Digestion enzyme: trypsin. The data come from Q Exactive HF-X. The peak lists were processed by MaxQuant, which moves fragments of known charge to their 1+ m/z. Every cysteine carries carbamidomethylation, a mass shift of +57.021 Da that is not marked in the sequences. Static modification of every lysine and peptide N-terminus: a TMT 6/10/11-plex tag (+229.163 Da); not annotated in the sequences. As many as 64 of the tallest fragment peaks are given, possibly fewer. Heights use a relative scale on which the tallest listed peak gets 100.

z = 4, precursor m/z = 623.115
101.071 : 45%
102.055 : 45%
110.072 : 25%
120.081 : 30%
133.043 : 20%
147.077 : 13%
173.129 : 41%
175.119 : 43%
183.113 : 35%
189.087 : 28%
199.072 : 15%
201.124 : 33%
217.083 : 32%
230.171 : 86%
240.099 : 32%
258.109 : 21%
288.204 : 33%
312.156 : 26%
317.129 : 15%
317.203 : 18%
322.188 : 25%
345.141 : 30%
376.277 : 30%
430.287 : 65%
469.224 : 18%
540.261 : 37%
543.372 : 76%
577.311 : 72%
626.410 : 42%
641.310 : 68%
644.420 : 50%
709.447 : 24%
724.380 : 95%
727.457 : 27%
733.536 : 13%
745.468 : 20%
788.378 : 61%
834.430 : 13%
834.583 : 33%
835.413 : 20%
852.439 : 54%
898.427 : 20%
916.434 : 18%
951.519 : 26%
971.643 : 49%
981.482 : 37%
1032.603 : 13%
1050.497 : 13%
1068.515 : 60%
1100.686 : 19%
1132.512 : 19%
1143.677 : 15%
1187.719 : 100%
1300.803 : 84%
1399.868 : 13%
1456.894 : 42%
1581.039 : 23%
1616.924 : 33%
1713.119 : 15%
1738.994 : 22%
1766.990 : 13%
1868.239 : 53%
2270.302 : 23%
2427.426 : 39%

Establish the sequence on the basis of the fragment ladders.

For precursor m/z 623.115 and charge 4+: neutral mass 2488.431 Da.

y-ion ladder, read starting at the C-terminus, from H2O plus a proton (19.018):
y1 376.277: +357.259 = K(+229.16)
y2 733.536: +357.259 = K(+229.16)
y3 834.583: +101.047 = T
y4 971.643: +137.060 = H
y5 1100.686: +129.043 = E
y6 1187.719: +87.033 = S
y7 1300.803: +113.084 = L/I
y8 1399.868: +99.065 = V
y9 1456.894: +57.026 = G
y10 1616.924: +160.030 = C(+57.02)
Delta mass, final y ion to intact peptide (MH+): 872.51 = an open gap

Stepping through the b ions from the N-terminus, beginning from a proton (1.007):
b1 317.203: +316.196 = S with the terminal +229.16
b2 430.287: +113.084 = L/I
b3 543.372: +113.085 = L/I
b4 644.420: +101.048 = T
b5 745.468: +101.048 = T

b 745.468 plus y 1616.924 differs from the neutral mass plus two protons by 128.05 = Q

So the match is SLLTTQCGVISEHTKK, and its mass works out to 2488.429 Da. The masses do not tell L from I, so that choice is not read from the ladders.

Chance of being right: 99%
Fragment assignments: 101.071: immonium Q | 102.055: immonium E | 110.072: immonium H | 133.043: immonium C(cam) | 230.171: intact tag | 317.129: CGV internal | 317.203: b1 | 376.277: y1 | 430.287: b2 | 543.372: b3 | 626.410: b4-H2O | 644.420: b4 | 727.457: b5-H2O | 733.536: y2 | 745.468: b5 | 834.583: y3 | 971.643: y4 | 1100.686: y5 | 1187.719: y6 | 1300.803: y7 | 1399.868: y8 | 1456.894: y9 | 1616.924: y10